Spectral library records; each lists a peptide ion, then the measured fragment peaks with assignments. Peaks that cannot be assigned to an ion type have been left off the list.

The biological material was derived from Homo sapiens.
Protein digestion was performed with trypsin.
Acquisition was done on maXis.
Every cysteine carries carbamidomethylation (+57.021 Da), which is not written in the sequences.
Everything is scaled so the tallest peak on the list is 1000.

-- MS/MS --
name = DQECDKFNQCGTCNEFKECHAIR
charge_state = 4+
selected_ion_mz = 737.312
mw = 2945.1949
| Ion m/z | INTENSITY | Ion |
| :-: | :-: | :-: |
| 373.137 | 91 | b3 |
| 510.696 | 18 | b8-NH3++ |
| 519.208 | 20 | b8++ |
| 530.770 | 18 | y8++ |
| 533.170 | 29 | b4 |
| 637.285 | 57 | y15+++ |
| 767.371 | 26 | y6-H2O |
| 776.294 | 35 | b6 |
| 805.359 | 59 | y19+++ |
| 858.702 | 152 | y20+++ |
| 882.869 | 20 | y14-NH3++ |
| 891.384 | 399 | y14++ |
| 913.465 | 118 | y7 |
| 1165.462 | 139 | b9 |
| 1303.649 | 68 | y10 |
| 1463.656 | 196 | y11 |
| 1564.687 | 53 | y12 |
| 1621.729 | 500 | y13 |
| 1781.768 | 115 | y14 |
| 2686.085 | 70 | y21-NH3 |
| 2703.120 | 1000 | y21 |
| 2946.227 | 197 | prec |
Match confidence: fairly confident

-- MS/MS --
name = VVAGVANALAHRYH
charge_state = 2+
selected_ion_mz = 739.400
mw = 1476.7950
| Ion m/z | INTENSITY | Ion |
| :-: | :-: | :-: |
| 327.203 | 105 | b4 |
| 426.271 | 54 | b5 |
| 497.307 | 57 | b6 |
| 611.335 | 33 | b7 |
| 682.385 | 64 | b8 |
| 683.327 | 173 | y5 |
| 730.884 | 30 | prec-NH3++ |
| 796.411 | 91 | y6 |
| 981.487 | 97 | y8 |
| 1052.526 | 301 | y9 |
| 1151.595 | 20 | y10 |
| 1208.628 | 191 | y11 |
| 1279.656 | 623 | y12 |
| 1322.730 | 44 | b13 |
| 1378.720 | 75 | y13 |
| 1477.793 | 1000 | prec |
Match confidence: fairly confident

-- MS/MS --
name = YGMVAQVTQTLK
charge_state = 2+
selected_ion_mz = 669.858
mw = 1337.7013
| Ion m/z | INTENSITY | Ion |
| :-: | :-: | :-: |
| 324.136 | 82 | a3 |
| 352.133 | 209 | b3 |
| 361.248 | 44 | y3 |
| 472.276 | 42 | y4-NH3 |
| 489.304 | 42 | y4 |
| 590.350 | 333 | y5 |
| 689.419 | 281 | y6 |
| 817.480 | 408 | y7 |
| 871.484 | 81 | y8-NH3 |
| 888.518 | 1000 | y8 |
| 970.566 | 52 | y9-NH3 |
| 987.585 | 369 | y9 |
| 1118.630 | 36 | y10 |
| 1175.643 | 127 | y11 |
Match confidence: confident

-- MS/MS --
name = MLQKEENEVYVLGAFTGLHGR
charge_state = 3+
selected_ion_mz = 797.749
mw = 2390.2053
| Ion m/z | INTENSITY | Ion |
| :-: | :-: | :-: |
| 213.161 | 30 | internal-VL |
| 232.143 | 33 | y2 |
| 352.175 | 55 | y3-NH3 |
| 369.201 | 82 | y3 |
| 394.216 | 71 | y7++ |
| 492.728 | 44 | b8-H2O++ |
| 539.305 | 226 | y5 |
| 551.267 | 83 | b9++ |
| 564.319 | 79 | y11++ |
| 612.314 | 40 | b5-H2O |
| 623.324 | 57 | y6-NH3 |
| 640.352 | 400 | y6 |
| 759.381 | 135 | b6 |
| 769.422 | 58 | y7-H2O |
| 787.421 | 250 | y7 |
| 792.081 | 37 | prec-NH3+++ |
| 858.467 | 291 | y8 |
| 872.449 | 31 | y16-H2O++ |
| 897.463 | 37 | y9-H2O |
| 915.482 | 1000 | y9 |
| 984.444 | 57 | b8-H2O |
| 1002.454 | 427 | b8 |
| 1010.013 | 79 | y18++ |
| 1028.567 | 748 | y10 |
| 1073.529 | 68 | a9 |
| 1084.505 | 207 | b9-NH3 |
| 1101.524 | 232 | b9 |
| 1127.623 | 152 | y11 |
| 1246.585 | 112 | b10-H2O |
| 1264.598 | 667 | b10 |
| 1290.717 | 182 | y12 |
| 1363.657 | 36 | b11 |
| 1891.953 | 39 | b17-H2O |
| 2391.222 | 88 | prec |
Match confidence: fairly confident